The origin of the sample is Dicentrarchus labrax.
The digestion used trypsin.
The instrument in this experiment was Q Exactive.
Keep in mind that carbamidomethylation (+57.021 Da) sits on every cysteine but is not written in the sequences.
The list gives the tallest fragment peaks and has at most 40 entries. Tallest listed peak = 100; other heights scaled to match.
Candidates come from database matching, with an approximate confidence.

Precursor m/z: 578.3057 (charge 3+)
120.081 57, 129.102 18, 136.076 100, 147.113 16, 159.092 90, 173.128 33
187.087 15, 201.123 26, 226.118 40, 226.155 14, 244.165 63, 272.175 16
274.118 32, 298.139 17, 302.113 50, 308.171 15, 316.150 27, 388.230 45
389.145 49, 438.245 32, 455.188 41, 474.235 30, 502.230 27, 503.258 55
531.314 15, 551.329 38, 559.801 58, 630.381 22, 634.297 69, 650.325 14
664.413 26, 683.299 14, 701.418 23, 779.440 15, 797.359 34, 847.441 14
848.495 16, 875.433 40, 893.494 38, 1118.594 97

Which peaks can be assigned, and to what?
129.102 → y1-H2O
147.113 → y1
159.092 → imm W
173.128 → a2
201.123 → b2
226.118 → int. PQ
226.155 → y2-H2O
244.165 → y2
274.118 → int. DW-CO
298.139 → b3-H2O
302.113 → int. DW
308.171 → int. LGH
316.150 → b3
389.145 → int. SDW
438.245 → y4
455.188 → int. PQND
474.235 → a4
502.230 → b4
551.329 → y5
559.801 → y10++
664.413 → y6
779.440 → y7
1118.594 → y10

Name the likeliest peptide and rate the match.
{"LSDWIPQNDLLGHPK": "99%"}

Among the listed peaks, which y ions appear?
y1, y2, y4, y5, y6, y7 and y10.

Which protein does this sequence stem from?
UDP-glucuronosyltransferase (A0A8C4IFW2), residues 353 to 367.